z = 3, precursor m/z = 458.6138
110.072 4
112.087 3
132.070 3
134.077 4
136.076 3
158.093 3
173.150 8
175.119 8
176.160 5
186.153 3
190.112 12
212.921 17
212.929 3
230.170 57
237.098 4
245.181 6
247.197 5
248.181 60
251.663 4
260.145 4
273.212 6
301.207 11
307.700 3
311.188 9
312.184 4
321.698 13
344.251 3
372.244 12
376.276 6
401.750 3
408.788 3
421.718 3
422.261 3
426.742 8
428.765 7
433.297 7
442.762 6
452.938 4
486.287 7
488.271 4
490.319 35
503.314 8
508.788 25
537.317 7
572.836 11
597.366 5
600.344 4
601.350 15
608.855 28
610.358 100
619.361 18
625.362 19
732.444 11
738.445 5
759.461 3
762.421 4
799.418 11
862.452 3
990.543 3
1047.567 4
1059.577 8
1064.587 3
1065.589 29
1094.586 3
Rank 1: [TMT6plex]-AANRLEGGK[TMT6plex]
Confidence: firm, 99%
Formula: C53[13C]8H106N16[15N]2O17
Mass error: +0.2 ppm
Share of listed intensity explained: 35%
Source protein: Geranylgeranyl reductase (Synpcc7942_0385, Q31RA2)
Position in protein: 286-294
Protein's organism: Synechococcus elongatus
Order not shown by the fragments: none
Explained peaks:
376.276: y1
433.297: y2
490.319: y3
619.361: y4
732.444: y5
537.317: y8²⁺
301.207: b1
372.244: b2
486.287: b3
321.698: b4²⁺
442.762: b6²⁺
601.350: y4-H2O
625.362: b4-NH3
738.445: b5-NH3
273.212: a1
344.251: a2
452.938: precursor-NH3³⁺
112.087: imm R-NH3
230.170: cleaved tag

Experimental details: The material is from Synechococcus elongatus PCC 7942 = FACHB-805. Conditions of this sample: strain: PCC 7942; method: TMT labelling, nanoLC-MS/MS Q Exactive HF-X, HCD DDA; mixed conditions: uninduced, 2 h induced, 4 h induced degron system (3 replicates each). Protease: trypsin.